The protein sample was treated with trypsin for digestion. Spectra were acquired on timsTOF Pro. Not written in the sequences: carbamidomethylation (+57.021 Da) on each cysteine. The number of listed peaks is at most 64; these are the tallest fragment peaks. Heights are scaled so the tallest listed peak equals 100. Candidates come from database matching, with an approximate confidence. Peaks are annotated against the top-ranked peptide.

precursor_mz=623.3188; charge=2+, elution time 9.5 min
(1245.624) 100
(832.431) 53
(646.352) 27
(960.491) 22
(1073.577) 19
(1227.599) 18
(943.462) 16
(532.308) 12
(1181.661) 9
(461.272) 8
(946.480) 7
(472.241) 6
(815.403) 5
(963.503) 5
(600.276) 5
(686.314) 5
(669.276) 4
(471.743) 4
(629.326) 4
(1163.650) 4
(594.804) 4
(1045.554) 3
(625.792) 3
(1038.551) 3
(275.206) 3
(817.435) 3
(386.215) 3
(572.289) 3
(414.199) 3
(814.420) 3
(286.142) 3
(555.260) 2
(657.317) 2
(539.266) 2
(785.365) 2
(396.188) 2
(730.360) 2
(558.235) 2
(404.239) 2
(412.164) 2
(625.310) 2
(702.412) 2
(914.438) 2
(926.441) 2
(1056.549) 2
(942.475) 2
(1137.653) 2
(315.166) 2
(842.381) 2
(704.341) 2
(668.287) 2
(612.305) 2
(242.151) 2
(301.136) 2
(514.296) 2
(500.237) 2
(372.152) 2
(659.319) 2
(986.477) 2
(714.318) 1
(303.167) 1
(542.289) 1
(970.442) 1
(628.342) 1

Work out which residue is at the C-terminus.
K, lysine.

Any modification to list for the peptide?
Nope.

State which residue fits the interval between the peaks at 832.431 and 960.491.
That is a gap of 128.060, so it matches glutamine (Q) (residue mass 128.059).

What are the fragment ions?
242.151: LQ internal
275.206: y2
286.142: b3
315.166: y6-17^2
372.152: NAGE internal
396.188: b4-18
414.199: b4
461.272: y4
471.743: y8-18^2
472.241: y8-17^2
514.296: y5-18
532.308: y5
594.804: y10^2
600.276: b5
628.342: y6-18
629.326: y6-17
646.352: y6
714.318: b6
785.365: b7
814.420: y7-18
815.403: y7-17
832.431: y7
842.381: b8
942.475: y8-18
943.462: y8-17
960.491: y8
1056.549: y9-17
1073.577: y9
1245.624: parent

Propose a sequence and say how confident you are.
GDLQWNAGEKK
Confidence: confident